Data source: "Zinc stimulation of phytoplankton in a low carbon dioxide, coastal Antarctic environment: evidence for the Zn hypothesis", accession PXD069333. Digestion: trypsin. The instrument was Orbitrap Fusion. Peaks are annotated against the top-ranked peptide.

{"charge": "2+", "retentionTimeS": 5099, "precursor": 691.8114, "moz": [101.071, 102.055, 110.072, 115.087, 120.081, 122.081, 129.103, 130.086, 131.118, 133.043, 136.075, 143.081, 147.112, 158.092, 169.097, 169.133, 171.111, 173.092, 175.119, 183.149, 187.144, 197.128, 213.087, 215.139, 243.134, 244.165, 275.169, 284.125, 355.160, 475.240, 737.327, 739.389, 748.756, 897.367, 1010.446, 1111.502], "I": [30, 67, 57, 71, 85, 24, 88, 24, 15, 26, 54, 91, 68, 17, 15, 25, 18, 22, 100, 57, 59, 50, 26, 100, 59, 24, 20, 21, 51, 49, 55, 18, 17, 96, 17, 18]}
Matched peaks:
m/z 175.12: y1
m/z 215.14: int(TL)
m/z 897.37: y6
m/z 143.08: b2
m/z 120.08: imm. F
m/z 115.09: a2
m/z 102.06: imm. E
m/z 187.14: int(TL-CO)
m/z 110.07: imm. H
m/z 737.33: y5
m/z 136.08: imm. Y
m/z 355.16: b4-H2O
m/z 197.13: int(TL-H2O)
m/z 475.24: y3
m/z 133.04: imm. C(cam)
m/z 1111.50: y8
m/z 1010.45: y7
m/z 158.09: y1-NH3
Assignment: AAETLC[Carbamidomethyl]FDYHR - near certain
Theoretical neutral mass: 1381.6085 Da
Error: -0.2 ppm
Intensity explained: 65%
Backbone bonds with an ion: 7 of 10
Measured neutral mass: 1381.608 Da